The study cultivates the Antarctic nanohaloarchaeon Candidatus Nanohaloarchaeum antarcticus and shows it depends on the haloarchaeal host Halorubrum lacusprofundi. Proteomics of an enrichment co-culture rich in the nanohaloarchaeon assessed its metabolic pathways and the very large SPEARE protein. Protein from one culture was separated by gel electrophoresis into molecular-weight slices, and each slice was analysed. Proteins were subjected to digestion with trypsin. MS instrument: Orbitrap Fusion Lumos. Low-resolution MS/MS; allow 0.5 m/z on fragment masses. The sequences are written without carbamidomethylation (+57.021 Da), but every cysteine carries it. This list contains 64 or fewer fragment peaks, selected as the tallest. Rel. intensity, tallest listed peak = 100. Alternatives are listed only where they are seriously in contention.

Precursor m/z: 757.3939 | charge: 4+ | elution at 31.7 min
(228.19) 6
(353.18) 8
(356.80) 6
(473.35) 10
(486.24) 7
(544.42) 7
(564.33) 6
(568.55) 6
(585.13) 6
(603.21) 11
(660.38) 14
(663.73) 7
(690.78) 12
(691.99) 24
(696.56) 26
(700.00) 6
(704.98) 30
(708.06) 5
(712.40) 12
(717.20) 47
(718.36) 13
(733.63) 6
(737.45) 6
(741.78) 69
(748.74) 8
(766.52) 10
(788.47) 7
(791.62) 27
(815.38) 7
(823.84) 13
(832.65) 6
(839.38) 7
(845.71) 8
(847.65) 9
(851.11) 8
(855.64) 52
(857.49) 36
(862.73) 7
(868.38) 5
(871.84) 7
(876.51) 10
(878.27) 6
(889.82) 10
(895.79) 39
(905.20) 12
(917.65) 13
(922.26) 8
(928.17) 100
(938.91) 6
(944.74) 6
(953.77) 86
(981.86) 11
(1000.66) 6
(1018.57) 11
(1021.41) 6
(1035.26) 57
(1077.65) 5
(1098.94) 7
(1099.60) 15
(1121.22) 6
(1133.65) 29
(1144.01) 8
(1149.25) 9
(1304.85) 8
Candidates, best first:
* GSTPDTGDVKYPVQVVGERESLPAAGLAGR (0.99)
Mods: none; Molecular formula: C130H212N38O45; Precursor error: -0.1 ppm; Cleavages seen: 15 of 29; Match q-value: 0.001; Order taken from the database: G1-T3, G7-V9, V16-G17, E18-L22, P23-A24, G26-R30
Fragment matches: b3-H2O (228.19); y8 2+ (356.80); y5 (473.35); y6 (544.42); y20 3+ (690.78); y8 (712.40); y15 2+ (741.78); y22 3+ or b22-H2O 3+ (766.52); y16 2+ (791.62); y24 3+ (823.84); b17 2+ (851.11); y17 2+ (855.64); y25 3+ (857.49); y26 3+ (895.79); y18 2+ (905.20); y27 3+ (928.17); y19 2+ (953.77); y20 2+ (1035.26); y21 2+ (1099.60)